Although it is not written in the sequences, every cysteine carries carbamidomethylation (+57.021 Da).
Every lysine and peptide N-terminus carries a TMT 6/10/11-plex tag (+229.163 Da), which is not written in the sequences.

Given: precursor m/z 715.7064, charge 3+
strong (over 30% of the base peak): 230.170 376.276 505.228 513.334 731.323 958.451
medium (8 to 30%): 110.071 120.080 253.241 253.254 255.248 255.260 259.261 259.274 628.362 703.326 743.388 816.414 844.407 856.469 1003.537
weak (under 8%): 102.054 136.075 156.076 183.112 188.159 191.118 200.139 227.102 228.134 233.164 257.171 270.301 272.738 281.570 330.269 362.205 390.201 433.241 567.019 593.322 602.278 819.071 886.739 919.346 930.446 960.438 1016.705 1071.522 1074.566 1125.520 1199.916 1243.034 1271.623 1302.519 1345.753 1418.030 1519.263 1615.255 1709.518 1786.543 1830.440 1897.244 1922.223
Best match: CDPEINIAFIDDHK (99%)
Mods: only the fixed ones; Chemical formula: C89[13C]8H151N21[15N]2O29S; Monoisotopic mass: 2144.0978 Da; Error: -0.2 ppm; Intensity explained: 68%; Backbone bonds with an ion: 12 of 13; Neutral mass: 2144.097 Da; Stretches of unproven order: I7-A8
Peak identities:
731.323,b4
958.451,b6
505.228,b2
513.334,y2
230.170,cleaved tag
376.276,y1
844.407,b5
120.080,immonium F
743.388,y4
110.071,immonium H
703.326,a4
628.362,y3
856.469,y5
1003.537,y6
816.414,a5
390.201,b1
228.134,int IN
602.278,b3
200.139,int IN-CO
227.102,int PE
102.054,immonium E
1271.623,b9-H2O
257.171,y2^2
362.205,a1

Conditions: Species: Mytilus galloprovincialis. Digest: trypsin. Acquisition was done on LTQ Orbitrap Elite.